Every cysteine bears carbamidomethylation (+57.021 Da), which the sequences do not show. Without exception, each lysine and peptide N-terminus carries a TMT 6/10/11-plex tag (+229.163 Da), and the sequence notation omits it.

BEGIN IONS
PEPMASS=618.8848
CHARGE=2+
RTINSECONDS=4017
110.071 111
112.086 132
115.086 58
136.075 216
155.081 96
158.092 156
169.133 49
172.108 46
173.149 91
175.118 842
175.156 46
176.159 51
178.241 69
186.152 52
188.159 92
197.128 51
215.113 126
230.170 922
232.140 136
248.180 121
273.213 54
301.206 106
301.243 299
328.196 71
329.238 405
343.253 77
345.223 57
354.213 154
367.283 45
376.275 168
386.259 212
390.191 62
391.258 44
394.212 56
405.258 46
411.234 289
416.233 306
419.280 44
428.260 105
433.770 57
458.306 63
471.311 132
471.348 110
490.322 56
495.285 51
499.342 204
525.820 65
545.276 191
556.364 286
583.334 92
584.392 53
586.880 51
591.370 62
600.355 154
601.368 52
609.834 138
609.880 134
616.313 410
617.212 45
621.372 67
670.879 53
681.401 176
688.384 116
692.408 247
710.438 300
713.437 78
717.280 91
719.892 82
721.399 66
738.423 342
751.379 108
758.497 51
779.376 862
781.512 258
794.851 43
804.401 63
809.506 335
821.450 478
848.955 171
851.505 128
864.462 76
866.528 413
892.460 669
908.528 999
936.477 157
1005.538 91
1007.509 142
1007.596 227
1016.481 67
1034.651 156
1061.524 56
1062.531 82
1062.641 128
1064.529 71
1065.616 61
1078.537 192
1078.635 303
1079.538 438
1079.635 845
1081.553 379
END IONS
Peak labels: 175.12 y1; 428.26 y4; 681.40 y7; 738.42 y8; 851.51 y9; 908.53 y10; 329.24 b1; 386.26 b2; 499.34 b3; 556.36 b4; 710.44 b6; 809.51 b7; 866.53 b8; 1062.64 b10; 158.09 y1-NH3; 354.21 y3-NH3; 411.23 y4-NH3; 721.40 y8-NH3; 301.24 a1; 471.35 a3; 781.51 a7; 1034.65 a10; 609.88 prec-H2O²⁺; 112.09 imm. R-NH3; 230.17 tag ion
Peptide candidates:
#1 VGLGPGVGPVR (99%)
Modifications: only the fixed ones
Theoretical neutral mass: 1235.7553 Da
Precursor mass error: -0.2 ppm
Intensity explained: 42%
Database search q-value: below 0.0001
Organism: Felis catus
Probable co-eluting peptide: ADEAYLIGR (2+), giving 232.14 y2; 345.22 y3; 416.23 b2; 458.31 y4; 545.28 b3; 616.31 b4; 621.37 y5; 692.41 y6; 779.38 b5; 821.45 y7; 892.46 b6; 936.48 y8; 1005.54 b7

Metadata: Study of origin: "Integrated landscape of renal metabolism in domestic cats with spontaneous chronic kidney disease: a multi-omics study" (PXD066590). organism=Felis catus. Enzyme: trypsin. Measured on Orbitrap Fusion Lumos.